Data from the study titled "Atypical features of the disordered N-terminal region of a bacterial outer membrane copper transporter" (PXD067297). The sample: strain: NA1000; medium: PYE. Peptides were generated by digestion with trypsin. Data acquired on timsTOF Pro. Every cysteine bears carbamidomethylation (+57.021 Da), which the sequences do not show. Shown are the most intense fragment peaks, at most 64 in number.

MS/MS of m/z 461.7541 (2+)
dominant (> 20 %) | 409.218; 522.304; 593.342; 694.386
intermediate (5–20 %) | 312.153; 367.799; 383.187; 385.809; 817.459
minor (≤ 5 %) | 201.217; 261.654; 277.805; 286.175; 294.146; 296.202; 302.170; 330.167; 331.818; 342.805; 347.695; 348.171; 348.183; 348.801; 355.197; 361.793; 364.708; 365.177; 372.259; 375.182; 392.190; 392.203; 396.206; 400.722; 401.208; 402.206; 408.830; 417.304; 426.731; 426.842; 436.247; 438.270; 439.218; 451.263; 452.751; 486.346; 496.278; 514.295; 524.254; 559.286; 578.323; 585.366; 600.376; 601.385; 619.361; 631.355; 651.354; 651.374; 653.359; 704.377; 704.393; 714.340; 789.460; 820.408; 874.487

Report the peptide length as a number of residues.
8 residues long.

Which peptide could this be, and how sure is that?
* DLTALYAR (prob. 0.99)

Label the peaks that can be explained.
694.386 (y6+), 593.342 (y5+), 522.304 (y4+), 409.218 (y3+), 312.153 (b3-H2O+), 383.187 (b4-H2O+), 330.167 (b3+), 261.654 (y4++), 452.751 (precursor-H2O++), 392.190 (y3-NH3+), 347.695 (y6++), 302.170 (a3+), 286.175 (internal-LTA), 401.208 (b4+), 514.295 (b5+), 496.278 (b5-H2O+), 789.460 (y7-H2O+)